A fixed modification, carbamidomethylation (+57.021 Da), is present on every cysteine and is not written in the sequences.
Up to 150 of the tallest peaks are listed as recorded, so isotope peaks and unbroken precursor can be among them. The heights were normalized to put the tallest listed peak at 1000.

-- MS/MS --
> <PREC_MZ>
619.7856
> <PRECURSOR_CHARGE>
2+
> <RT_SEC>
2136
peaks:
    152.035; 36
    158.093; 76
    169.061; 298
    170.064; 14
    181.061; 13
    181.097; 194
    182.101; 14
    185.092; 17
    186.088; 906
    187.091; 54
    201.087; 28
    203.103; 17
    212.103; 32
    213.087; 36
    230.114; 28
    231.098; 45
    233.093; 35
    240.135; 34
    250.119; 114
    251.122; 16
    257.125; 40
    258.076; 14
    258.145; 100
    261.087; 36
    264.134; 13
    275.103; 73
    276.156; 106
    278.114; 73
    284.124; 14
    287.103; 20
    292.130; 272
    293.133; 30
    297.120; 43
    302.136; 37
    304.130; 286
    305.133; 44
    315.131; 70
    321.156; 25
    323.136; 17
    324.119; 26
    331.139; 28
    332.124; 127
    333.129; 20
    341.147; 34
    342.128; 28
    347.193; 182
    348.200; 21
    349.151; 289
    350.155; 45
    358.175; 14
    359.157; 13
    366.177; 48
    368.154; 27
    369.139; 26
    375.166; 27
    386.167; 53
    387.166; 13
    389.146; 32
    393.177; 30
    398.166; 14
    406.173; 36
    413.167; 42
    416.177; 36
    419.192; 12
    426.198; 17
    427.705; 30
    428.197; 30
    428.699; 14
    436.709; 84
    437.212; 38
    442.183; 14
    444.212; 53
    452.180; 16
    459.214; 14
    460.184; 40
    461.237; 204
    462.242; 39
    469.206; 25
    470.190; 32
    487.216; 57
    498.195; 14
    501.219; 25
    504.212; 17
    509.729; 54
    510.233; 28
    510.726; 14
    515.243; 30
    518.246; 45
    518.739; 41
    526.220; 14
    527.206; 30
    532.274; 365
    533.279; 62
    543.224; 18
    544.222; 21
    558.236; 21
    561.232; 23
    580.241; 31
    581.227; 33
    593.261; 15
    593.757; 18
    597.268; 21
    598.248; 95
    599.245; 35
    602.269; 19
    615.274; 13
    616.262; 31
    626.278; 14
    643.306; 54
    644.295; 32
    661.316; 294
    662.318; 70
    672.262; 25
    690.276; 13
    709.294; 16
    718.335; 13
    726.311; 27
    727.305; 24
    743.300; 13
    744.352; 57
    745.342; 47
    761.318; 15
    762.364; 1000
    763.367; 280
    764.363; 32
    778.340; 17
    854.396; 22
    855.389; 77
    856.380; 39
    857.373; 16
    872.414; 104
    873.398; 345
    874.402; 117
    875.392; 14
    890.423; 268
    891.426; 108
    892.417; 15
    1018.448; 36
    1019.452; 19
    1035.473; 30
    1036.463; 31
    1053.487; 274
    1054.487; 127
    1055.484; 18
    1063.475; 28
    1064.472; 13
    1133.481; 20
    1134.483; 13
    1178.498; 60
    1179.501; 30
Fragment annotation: 276.156 y2 +EK, 347.193 y3 +A, 461.237 y4 +N, 532.274 y5 +A, 661.316 y6 +E, 762.364 y7 +T, 890.423 y8 +Q, 1053.487 y9 +Y, 186.088 b2 +AN, 349.151 b3 +Y, 778.340 b7, 258.145 y2-H2O, 444.212 y4-NH3, 515.243 y5-NH3, 643.306 y6-H2O, 644.295 y6-NH3, 744.352 y7-H2O, 745.342 y7-NH3, 872.414 y8-H2O, 873.398 y8-NH3, 436.709 y8-H2O 2+, 1035.473 y9-H2O, 1036.463 y9-NH3, 518.246 y9-H2O 2+, 518.739 y9-NH3 2+, 169.061 b2-NH3, 331.139 b3-H2O, 332.124 b3-NH3, 460.184 b4-NH3, 561.232 b5-NH3, 690.276 b6-NH3, 761.318 b7-NH3, 158.093 a2, 321.156 a3, 201.087 EA internal, 203.103 TE-CO internal, 212.103 QT-H2O internal, 213.087 TE-H2O internal, 230.114 QT internal, 231.098 TE internal, 250.119 NY-CO internal, 257.125 ANA internal, 264.134 YQ-CO internal, 278.114 NY internal, 284.124 TEA-H2O internal, 292.130 YQ internal, 297.120 EAN-H2O internal, 302.136 TEA internal, 315.131 EAN internal, 341.147 QTE-H2O internal, 359.157 QTE internal, 375.166 YQT-H2O internal, 386.167 EANA internal, 393.177 YQT internal, 406.173 NYQ internal, 416.177 TEAN internal, 170.064 b2-NH3 isotope, 187.091 b2 isotope, 251.122 NY-CO internal isotope, 293.133 YQ internal isotope, 333.129 b3-NH3 isotope, 348.200 y3 isotope, 350.155 b3 isotope, 437.212 y8-H2O 2+ isotope, 462.242 y4 isotope, 533.279 y5 isotope, 662.318 y6 isotope, 763.367 y7 isotope, 874.402 y8-NH3 isotope, 891.426 y8 isotope, 1054.487 y9 isotope, 1055.484 y9 2nd isotope
Proposed sequence: ANYQTEANAEK 99%
Modified residues: none | Molecular formula: C51H79N15O21 | Mass error: -0.7 ppm | Share of listed intensity explained: 76% | Cleavages seen: 8 of 10 | Source protein: SMc04008-like domain-containing protein (SPO3602, Q5LMG1) | Residues: 78-88 | Taxon: Ruegeria pomeroyi | Measured neutral mass: 1237.557 Da

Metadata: The study's record names Alteromonas macleodii and Ruegeria pomeroyi DSS-3. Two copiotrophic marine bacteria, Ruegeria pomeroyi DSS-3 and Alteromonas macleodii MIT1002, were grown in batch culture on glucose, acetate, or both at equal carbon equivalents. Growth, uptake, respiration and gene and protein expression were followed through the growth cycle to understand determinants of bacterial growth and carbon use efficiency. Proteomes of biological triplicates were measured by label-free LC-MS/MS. Experimental condition: strain: DSS-3; material: cells; medium: acetate. Enzyme used for proteolysis: trypsin. MS instrument: Orbitrap Fusion.